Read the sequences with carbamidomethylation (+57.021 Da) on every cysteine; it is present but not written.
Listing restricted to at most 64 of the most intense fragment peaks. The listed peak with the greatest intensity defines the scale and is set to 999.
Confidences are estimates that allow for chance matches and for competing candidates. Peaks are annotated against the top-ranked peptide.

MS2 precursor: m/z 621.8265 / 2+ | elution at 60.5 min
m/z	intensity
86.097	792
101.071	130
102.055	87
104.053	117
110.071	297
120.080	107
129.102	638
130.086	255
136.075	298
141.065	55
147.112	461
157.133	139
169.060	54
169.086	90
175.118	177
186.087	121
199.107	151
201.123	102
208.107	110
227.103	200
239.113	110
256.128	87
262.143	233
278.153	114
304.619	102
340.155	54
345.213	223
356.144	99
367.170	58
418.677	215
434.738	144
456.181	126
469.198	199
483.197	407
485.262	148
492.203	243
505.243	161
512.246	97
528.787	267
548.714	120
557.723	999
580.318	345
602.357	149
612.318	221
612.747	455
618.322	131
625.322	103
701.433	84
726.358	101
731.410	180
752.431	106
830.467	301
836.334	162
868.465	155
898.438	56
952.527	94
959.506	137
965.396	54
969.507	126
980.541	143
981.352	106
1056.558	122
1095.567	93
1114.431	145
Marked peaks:
86.10	immonium L/I
110.07	immonium H
129.10	y1-H2O
130.09	y1-NH3
147.11	y1
256.13	b3-H2O
345.21	y3
434.74	y7²⁺
485.26	y8²⁺
505.24	y4
512.25	b5
618.32	y5
625.32	b6
731.41	y6
868.47	y7
898.44	b8
969.51	y8
Best candidate: SSVTHLLCPTK (confident)
Formula: C53H91N15O17S; Bonds covered: 7 of 10; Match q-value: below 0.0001; Organism: Mus musculus; Order taken from the database: S1-V3, P9-T10

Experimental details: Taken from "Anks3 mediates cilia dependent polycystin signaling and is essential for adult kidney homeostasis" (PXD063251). Sampled organism(s): Mus musculus. Digestion was done with trypsin. Mass spectrometer used: Q Exactive Plus.